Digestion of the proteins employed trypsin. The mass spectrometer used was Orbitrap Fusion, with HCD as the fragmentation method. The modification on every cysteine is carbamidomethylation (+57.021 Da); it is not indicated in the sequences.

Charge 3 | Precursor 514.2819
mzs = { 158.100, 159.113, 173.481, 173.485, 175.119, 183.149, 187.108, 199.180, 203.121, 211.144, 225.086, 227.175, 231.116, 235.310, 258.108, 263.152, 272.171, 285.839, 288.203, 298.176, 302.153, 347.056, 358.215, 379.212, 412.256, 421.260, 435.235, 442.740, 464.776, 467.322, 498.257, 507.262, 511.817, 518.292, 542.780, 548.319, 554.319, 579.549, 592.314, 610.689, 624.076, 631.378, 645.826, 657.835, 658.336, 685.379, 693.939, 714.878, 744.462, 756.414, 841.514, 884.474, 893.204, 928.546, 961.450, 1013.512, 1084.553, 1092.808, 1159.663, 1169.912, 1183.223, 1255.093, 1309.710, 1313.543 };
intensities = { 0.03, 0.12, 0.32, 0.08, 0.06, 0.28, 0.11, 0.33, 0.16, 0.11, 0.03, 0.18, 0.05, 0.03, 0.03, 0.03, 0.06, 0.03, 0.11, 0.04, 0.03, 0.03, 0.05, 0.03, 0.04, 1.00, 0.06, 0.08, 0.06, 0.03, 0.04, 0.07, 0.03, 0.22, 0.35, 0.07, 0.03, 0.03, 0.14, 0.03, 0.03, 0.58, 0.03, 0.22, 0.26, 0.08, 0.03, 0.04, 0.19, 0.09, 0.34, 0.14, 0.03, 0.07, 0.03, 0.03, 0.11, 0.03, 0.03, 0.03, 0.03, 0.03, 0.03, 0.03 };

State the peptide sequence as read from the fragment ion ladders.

The precursor appears at m/z 514.2819 with charge 3+; its neutral mass is 1539.824 Da.

The y ions, taken from the C-terminus, build up from water plus a proton (19.018):
y1 175.119: +156.101 = R
y2 272.171: +97.052 = P
y3 435.235: +163.064 = Y
y4 548.319: +113.084 = L/I
y5 685.379: +137.060 = H
y6 756.414: +71.035 = A
y(n) 884.474: +128.060 = a gap that could be Q, or A + G
y(n) 1013.512: +129.038 = E
y(n) 1084.553: +71.041 = A
Subtracting the last y ion from MH+: 456.28 = an unassigned stretch

Reading from the N-terminal end, the b series starts at a proton (1.007):
b2 227.175: +226.168 = tentatively L/I + L/I
b3 358.215: +131.040 = M

Given the precursor mass, the b ion at 358.215 and the y ion at 1084.553 break bonds that are 99.07 apart: V

Together the steps give (226.168 Da)MVAE(128.060 Da)AHLYPR, with each open stretch written as its mass. Mass does not tell L from I, so L stands for either.

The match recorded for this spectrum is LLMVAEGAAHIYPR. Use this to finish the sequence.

LL accounts for the 226.168 gap (calc. 226.168).
GA accounts for the 128.060 gap (calc. 128.059).
The whole peptide comes to 1539.823 Da, against 1539.824 measured.

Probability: 0.99
Annotated peaks:
175.119 y1
199.180 a2
227.175 b2
258.108 AEG internal
272.171 y2
302.153 MVA internal
358.215 b3
435.235 y3
442.740 y8^2+
498.257 y9-H2O^2+
507.262 y9^2+
542.780 y10^2+
548.319 y4
592.314 y11^2+
657.835 y12^2+
658.336 y12^2+ isotope
685.379 y5
756.414 y6
884.474 y8
1013.512 y9
1084.553 y10